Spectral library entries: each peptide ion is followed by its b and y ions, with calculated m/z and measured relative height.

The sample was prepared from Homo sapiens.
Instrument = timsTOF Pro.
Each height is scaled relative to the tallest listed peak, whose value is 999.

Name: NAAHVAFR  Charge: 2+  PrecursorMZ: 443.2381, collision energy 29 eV
492.293; 999 y(4)
393.224; 908 y(3)
700.389; 787 y(6)
257.124; 779 b(3)
629.352; 507 y(5)
771.426; 394 y(7)

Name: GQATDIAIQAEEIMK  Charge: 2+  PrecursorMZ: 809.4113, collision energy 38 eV
586.283; 999 b(6)
257.124; 811 b(3)
520.280; 758 y(4)
1032.539; 738 y(9)
720.360; 691 y(6)
649.323; 657 y(5)
473.199; 650 b(5)
770.404; 617 b(8)
1145.623; 583 y(10)
969.500; 570 b(10)
848.418; 516 y(7)
358.172; 490 b(4)
1361.698; 442 y(12)
657.320; 422 b(7)
1260.650; 402 y(11)
898.463; 342 b(9)
1432.735; 282 y(13)
961.502; 255 y(8)

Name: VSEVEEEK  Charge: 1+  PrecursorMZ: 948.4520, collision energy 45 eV
802.346; 999 b(7)
673.304; 825 b(6)
316.150; 717 b(3)
405.198; 717 y(3)
544.261; 662 b(5)
633.309; 652 y(5)

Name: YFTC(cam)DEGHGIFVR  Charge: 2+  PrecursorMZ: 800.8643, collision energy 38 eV
1067.389; 999 b(9)
591.361; 936 y(5)
421.256; 925 y(3)
1029.511; 852 y(9)
311.139; 810 b(2)
1290.590; 778 y(11)
1180.473; 715 b(10)
914.484; 704 y(8)
1189.542; 610 y(10)

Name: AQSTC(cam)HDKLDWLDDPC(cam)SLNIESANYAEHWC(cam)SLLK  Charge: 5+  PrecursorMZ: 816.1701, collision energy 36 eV
578.756; 999 b(10)(2+)
854.393; 908 y(14)(2+)
746.356; 809 y(12)(2+)
910.935; 809 y(15)(2+)
728.338; 784 b(12)(2+)
971.907; 759 b(16)(2+)
967.957; 751 y(16)(2+)
789.872; 735 y(13)(2+)
891.891; 735 b(15)(2+)
1041.478; 735 b(9)
806.423; 627 y(6)
843.365; 595 b(14)(2+)
1015.423; 520 b(17)(2+)
1072.524; 479 y(8)
1143.562; 462 y(9)
1156.505; 446 b(10)
943.482; 124 y(7)
928.394; 74 b(8)

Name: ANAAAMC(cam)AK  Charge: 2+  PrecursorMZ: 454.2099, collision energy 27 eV
509.221; 999 y(4)
580.258; 840 y(5)
722.332; 765 y(7)
399.199; 663 b(5)
651.295; 635 y(6)
378.181; 476 y(3)

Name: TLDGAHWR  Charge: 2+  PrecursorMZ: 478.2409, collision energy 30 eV
741.343; 999 y(6)
569.294; 884 y(4)
626.316; 556 y(5)
361.198; 456 y(2)
595.283; 429 b(6)
854.427; 287 y(7)
498.257; 75 y(3)

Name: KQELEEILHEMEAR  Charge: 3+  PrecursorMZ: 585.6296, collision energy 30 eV
772.341; 999 y(6)
885.425; 729 y(7)
506.239; 522 y(4)
386.674; 502 y(6)(2+)
635.282; 384 y(5)
983.541; 293 b(8)
757.373; 283 b(6)
813.893; 275 y(13)(2+)
998.509; 228 y(8)
870.457; 203 b(7)
749.864; 202 y(12)(2+)
564.279; 187 y(9)(2+)
246.156; 184 y(2)
560.803; 176 b(9)(2+)
755.366; 173 b(12)(2+)
443.216; 168 y(7)(2+)
685.343; 157 y(11)(2+)
628.801; 151 y(10)(2+)
1127.551; 126 y(9)
435.732; 106 b(7)(2+)
499.287; 97 b(4)
790.885; 77 b(13)(2+)
386.203; 74 b(3)
499.758; 74 y(8)(2+)
690.845; 67 b(11)(2+)
1369.678; 67 y(11)
625.325; 66 b(10)(2+)
628.330; 57 b(5)
375.199; 54 y(3)
1256.594; 54 y(10)
1120.600; 49 b(9)
1498.721; 46 y(12)
1509.725; 40 b(12)
1249.642; 8 b(10)